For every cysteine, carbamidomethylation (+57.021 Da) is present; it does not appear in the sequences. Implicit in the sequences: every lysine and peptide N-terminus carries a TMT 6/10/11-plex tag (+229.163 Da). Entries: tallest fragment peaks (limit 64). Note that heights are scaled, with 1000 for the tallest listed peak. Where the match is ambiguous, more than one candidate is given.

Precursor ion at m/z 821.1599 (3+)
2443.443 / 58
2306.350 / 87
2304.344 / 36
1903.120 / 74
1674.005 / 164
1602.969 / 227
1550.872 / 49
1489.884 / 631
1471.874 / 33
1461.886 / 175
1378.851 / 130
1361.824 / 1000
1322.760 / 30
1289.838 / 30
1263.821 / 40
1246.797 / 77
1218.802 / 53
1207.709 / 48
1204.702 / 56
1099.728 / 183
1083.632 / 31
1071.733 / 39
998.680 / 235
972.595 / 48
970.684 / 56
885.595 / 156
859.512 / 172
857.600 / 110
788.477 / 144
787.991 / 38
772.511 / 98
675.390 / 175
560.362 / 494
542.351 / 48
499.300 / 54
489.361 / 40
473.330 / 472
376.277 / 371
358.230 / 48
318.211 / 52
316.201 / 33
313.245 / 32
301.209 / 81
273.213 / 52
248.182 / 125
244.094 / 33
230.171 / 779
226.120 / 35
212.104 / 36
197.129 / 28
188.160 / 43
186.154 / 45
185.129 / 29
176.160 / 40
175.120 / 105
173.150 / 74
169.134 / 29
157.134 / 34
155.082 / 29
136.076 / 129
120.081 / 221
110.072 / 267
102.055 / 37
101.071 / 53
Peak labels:
376.277	y1
473.330	y2
560.362	y3
675.390	y4
788.477	y5
859.512	y6
972.595	y7
301.209	b1
358.230	b2
772.511	b4
885.595	b5
998.680	b6
1099.728	b7
1246.797	b8
1361.824	b9
1489.884	b10
1602.969	b11
1674.005	b12
542.351	y3-H2O
1083.632	y8-NH3
1471.874	b10-H2O
273.213	a1
857.600	a5
970.684	a6
1071.733	a7
1218.802	a8
1461.886	a10
157.134	LA-CO internal
185.129	LA internal
244.094	DQ internal
101.071	Q immonium
120.081	F immonium
230.171	cleaved tag
Interpretation: AGGKILTFDQLALDSPK - near certain, 99%
Modified residues: only the fixed ones | Molecular formula: C104[13C]12H192N23[15N]3O31 | Calculated mass: 2460.4560 Da | Error: +0.7 ppm | Order not fixed by the main ion series: G3-K4

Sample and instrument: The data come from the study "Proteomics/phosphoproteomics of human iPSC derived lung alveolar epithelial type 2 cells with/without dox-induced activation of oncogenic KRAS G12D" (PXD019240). Species: Homo sapiens. Sample conditions: strain: iPSC line with NKX2-1 GFP and SFTPC tdTomato reporters; material: iPSC-derived alveolar epithelial type 2 cells; genotype: doxycycline-inducible KRAS G12D in AAVS1; extract: whole proteome; tmt mix: doxycycline vs vehicle. Proteolysis: trypsin. Mass spectrometer used: Q Exactive HF-X. Where isotope peaks gave a fragment's charge, it was converted to its singly charged m/z.